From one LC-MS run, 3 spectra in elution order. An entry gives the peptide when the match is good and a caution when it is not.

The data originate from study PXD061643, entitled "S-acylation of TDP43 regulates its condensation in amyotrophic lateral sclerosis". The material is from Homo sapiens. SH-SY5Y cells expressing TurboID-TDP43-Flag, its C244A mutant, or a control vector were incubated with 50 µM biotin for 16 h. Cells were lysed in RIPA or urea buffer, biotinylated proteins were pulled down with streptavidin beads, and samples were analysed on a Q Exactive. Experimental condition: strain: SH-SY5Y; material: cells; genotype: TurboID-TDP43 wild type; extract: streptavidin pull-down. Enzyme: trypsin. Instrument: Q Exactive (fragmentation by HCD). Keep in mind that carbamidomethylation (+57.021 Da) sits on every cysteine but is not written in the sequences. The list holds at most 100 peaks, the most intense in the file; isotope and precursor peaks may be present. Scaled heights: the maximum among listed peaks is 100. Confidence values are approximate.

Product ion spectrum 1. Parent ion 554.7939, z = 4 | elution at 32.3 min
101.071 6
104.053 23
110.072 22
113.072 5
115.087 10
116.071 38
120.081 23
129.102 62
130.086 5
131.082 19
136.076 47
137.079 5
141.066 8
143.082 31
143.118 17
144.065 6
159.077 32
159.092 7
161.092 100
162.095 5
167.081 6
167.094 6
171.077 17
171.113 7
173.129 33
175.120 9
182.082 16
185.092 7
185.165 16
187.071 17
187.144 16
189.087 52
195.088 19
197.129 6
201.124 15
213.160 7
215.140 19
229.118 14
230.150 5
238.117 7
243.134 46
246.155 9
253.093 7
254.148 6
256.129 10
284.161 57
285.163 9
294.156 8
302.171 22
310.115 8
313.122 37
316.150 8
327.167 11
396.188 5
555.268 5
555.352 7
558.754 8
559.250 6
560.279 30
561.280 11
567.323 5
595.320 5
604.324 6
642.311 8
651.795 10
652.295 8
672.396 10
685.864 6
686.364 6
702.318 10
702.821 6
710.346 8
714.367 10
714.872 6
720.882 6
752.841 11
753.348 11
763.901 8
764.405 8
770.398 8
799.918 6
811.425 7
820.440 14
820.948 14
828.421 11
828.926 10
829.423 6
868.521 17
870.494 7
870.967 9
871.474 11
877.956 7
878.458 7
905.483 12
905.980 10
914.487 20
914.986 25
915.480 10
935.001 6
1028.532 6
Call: STLVGHDTFTKVKPSAASIDAA - good, 90%
Elemental formula: C97H158N26O33
Intensity explained: 36%
Fragment annotation:
| m/z | ion |
|---|---|
| 161.092 | y2 |
| 811.425 | y16(2+) |
| 189.087 | b2 |
| 302.171 | b3 |
| 595.320 | b6 |
| 710.346 | b7 |
| 870.967 | b17(2+) |
| 914.487 | b18(2+) |
| 1028.532 | b20(2+) |
| 143.082 | y2-H2O |
| 171.077 | b2-H2O |
| 284.161 | b3-H2O |
| 905.483 | b18-H2O(2+) |
| 567.323 | a6 |
| 238.117 | int. PSA-H2O |
| 256.129 | int. PSA |
| 294.156 | int. VGH |
| 310.115 | int. GHD |
| 316.150 | int. SID |
| 327.167 | int. PSAA |
| 110.072 | Imm-H |
| 120.081 | Imm-F |
| 162.095 | y2 isotope |
| 285.163 | b3-H2O isotope |
| 871.474 | b17(2+) isotope |
| 905.980 | b18-H2O(2+) isotope |
| 914.986 | b18(2+) isotope |
| 915.480 | b18(2+) 2nd isotope |

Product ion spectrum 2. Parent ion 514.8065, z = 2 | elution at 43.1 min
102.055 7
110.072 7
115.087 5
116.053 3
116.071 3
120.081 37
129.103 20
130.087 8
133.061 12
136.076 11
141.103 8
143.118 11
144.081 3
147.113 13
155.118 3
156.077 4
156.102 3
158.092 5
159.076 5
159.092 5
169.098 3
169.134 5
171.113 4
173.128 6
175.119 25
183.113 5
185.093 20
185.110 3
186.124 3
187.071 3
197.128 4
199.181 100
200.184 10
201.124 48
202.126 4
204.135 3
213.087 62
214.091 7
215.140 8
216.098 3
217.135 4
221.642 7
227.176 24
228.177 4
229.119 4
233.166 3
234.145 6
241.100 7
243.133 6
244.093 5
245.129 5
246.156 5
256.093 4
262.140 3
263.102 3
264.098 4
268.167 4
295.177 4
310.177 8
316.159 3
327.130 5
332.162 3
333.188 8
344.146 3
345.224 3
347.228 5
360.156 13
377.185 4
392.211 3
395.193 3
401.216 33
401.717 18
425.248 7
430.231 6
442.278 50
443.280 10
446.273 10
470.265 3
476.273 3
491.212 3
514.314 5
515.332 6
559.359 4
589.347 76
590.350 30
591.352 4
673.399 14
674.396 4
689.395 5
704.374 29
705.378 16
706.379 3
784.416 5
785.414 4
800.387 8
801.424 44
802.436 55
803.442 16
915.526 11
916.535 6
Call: ILENLLSAR - firm, 99%
Elemental formula: C45H81N13O14
Intensity explained: 27%
Fragment annotation:
| m/z | ion |
|---|---|
| 175.119 | y1 |
| 246.156 | y2 |
| 333.188 | y3 |
| 446.273 | y4 |
| 559.359 | y5 |
| 673.399 | y6 |
| 802.436 | y7 |
| 915.526 | y8 |
| 227.176 | b2 |
| 470.265 | b4 |
| 158.092 | y1-NH3 |
| 316.159 | y3-NH3 |
| 199.181 | a2 |
| 102.055 | Imm-E |
| 200.184 | a2 isotope |
| 228.177 | b2 isotope |
| 674.396 | y6 isotope |
| 803.442 | y7 isotope |
| 916.535 | y8 isotope |
Another precursor seems to contribute: LIPDFPVAR [z=2] - y3 345.224, y4 442.278, y5 589.347, y6 704.374, y7 801.424

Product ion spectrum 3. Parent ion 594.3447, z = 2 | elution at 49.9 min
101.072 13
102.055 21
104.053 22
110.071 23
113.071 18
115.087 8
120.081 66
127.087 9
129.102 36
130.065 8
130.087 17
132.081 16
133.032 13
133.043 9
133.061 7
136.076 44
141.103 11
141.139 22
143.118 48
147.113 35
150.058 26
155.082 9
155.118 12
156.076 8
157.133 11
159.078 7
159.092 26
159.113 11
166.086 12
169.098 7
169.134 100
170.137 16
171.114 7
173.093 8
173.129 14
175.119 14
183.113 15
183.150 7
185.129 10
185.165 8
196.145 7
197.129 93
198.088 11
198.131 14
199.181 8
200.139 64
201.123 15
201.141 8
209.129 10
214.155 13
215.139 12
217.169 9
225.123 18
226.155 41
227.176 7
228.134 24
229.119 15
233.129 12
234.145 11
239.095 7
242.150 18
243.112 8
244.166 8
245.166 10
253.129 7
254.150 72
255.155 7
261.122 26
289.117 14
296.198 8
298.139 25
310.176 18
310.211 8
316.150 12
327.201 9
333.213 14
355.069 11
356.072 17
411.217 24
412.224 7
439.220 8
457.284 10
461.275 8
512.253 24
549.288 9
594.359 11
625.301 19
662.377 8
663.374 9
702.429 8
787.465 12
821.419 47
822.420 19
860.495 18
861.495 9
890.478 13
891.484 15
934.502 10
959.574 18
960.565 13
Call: none found